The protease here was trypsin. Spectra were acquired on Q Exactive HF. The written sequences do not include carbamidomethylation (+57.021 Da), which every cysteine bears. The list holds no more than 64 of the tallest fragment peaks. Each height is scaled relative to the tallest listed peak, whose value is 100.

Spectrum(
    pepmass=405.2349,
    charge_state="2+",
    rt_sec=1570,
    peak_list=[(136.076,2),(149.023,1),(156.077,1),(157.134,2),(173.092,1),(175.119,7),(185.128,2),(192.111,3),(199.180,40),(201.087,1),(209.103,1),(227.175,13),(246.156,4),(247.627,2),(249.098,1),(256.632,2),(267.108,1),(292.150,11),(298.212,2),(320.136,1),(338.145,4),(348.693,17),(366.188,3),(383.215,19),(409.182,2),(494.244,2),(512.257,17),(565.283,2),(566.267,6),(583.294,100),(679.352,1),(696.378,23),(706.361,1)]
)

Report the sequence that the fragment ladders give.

The precursor appears at m/z 405.2349 with charge 2+; its neutral mass is 808.455 Da.

The y-ion series, read from the C-terminus, with a start of 19.018 (water plus a proton):
y1 175.119: +156.101 = R
y2 246.156: +71.037 = A
y3 383.215: +137.059 = H
y4 512.257: +129.042 = E
y5 583.294: +71.037 = A
y6 696.378: +113.084 = L/I
The whole peptide (MH+) lies 113.08 above the last y ion, matching L/I

The b-ion series, read from the N-terminus, with a start of 1.007 (one proton):
b2 227.175: +226.168 = maybe L/I + L/I
b3 298.212: +71.037 = A

The peptide that matches is LLAEHAR, with a calculated mass of 808.456 Da. The mass differences alone cannot distinguish L from I.

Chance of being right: 99%
Peak assignments:
internal LA-CO 157.13
internal AE-CO 173.09
y1 175.12
internal LA 185.13
a2 199.18
internal AE 201.09
internal HA 209.10
b2 227.18
y2 246.16
y4-H2O++ 247.63
internal EH-H2O 249.10
y4++ 256.63
internal EH 267.11
y5++ 292.15
b3 298.21
internal AEH-H2O 320.14
internal AEH 338.15
y6++ 348.69
y3-NH3 366.19
y3 383.22
internal AEHA 409.18
y4-H2O 494.24
y4 512.26
y5-H2O 565.28
y5-NH3 566.27
y5 583.29
y6-NH3 679.35
y6 696.38